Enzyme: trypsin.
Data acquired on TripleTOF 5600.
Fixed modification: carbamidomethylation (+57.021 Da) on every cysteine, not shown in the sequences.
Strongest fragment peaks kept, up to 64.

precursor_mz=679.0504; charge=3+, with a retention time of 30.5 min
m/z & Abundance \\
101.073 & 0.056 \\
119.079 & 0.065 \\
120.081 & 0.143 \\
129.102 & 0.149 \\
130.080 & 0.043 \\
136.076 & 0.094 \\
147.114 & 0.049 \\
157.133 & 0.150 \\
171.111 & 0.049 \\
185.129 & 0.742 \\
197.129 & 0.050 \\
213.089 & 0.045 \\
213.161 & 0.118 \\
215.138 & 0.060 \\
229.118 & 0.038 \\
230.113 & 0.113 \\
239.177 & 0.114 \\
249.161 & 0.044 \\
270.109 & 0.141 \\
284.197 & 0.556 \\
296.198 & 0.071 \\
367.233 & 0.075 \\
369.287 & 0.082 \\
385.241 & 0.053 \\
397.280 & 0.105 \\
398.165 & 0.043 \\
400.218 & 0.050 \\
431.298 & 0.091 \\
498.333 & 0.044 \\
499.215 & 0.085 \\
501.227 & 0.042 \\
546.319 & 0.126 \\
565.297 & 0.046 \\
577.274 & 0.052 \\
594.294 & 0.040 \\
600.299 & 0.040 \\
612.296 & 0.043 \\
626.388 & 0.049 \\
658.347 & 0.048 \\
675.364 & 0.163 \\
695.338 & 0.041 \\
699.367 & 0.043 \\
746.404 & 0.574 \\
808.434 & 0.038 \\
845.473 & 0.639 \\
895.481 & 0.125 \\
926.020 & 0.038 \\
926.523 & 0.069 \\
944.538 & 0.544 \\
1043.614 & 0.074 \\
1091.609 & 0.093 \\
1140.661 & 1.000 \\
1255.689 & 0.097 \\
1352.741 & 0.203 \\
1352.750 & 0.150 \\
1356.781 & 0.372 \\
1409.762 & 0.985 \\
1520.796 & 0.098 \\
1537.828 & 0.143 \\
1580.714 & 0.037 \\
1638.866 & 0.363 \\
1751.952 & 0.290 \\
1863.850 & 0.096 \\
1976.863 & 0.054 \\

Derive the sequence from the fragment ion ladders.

The precursor's neutral mass is 2034.129 Da, given m/z 679.0504 and charge 3+.

The y series is read from the C-terminus and starts from water plus a proton (19.018):
y1 147.114: +128.096 = K
y(n) 431.298: +284.184 = a gap, perhaps K + R
y(n) 546.319: +115.021 = D
y(n) 675.364: +129.045 = E
y(n) 746.404: +71.040 = A
y(n) 845.473: +99.069 = V
y(n) 944.538: +99.065 = V
y(n) 1043.614: +99.076 = V
y(n) 1140.661: +97.047 = P
y(n) 1255.689: +115.028 = D
y(n) 1352.741: +97.052 = P
y(n) 1409.762: +57.021 = G
y(n) 1537.828: +128.066 = Q
y(n) 1638.866: +101.038 = T
y(n) 1751.952: +113.086 = L/I
Gap from the last y ion to MH+: 283.18 = residues not identified by this step

b series read N-terminus first; origin at a proton (1.007):
b2 185.129: +184.122 = a gap, perhaps A + L/I
b3 284.197: +99.068 = V
b4 397.280: +113.083 = L/I
b5 498.333: +101.053 = T
b6 626.388: +128.055 = Q
b(n) 895.481: +269.093 = residues not identified by this step
b(n) 1091.609: +196.128 = a gap, perhaps P + V

Putting the steps together: [184.122 Da]VLTQGPDPVVVAED[284.184 Da]K. This is not a full sequence. L stands for leucine or isoleucine, which have the same mass.

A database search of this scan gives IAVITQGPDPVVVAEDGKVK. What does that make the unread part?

The gap of 184.122 is IA, calculated 184.121.
The gap of 284.184 is GKV, calculated 284.185.
Peptide mass: 2034.136 Da (calculated).

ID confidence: near certain
What each peak is:
129.102: y1-18
147.114: y1
157.133: a2
185.129: b2
197.129: internal-PV
213.089: internal-PD
213.161: internal-VI
215.138: internal-IT
230.113: internal-TQ
270.109: internal-GPD
284.197: b3
296.198: internal-PVV
369.287: a4
397.280: b4
398.165: internal-QGPD
400.218: internal-ITQG
431.298: y4
498.333: b5
546.319: y5
626.388: b6
658.347: y6-17
675.364: y6
746.404: y7
845.473: y8
895.481: b9
926.020: y18^2+
926.523: y9-18
944.538: y9
1043.614: y10
1091.609: b11
1140.661: y11
1255.689: y12
1352.741: y13
1409.762: y14
1520.796: y15-17
1537.828: y15
1638.866: y16
1751.952: y17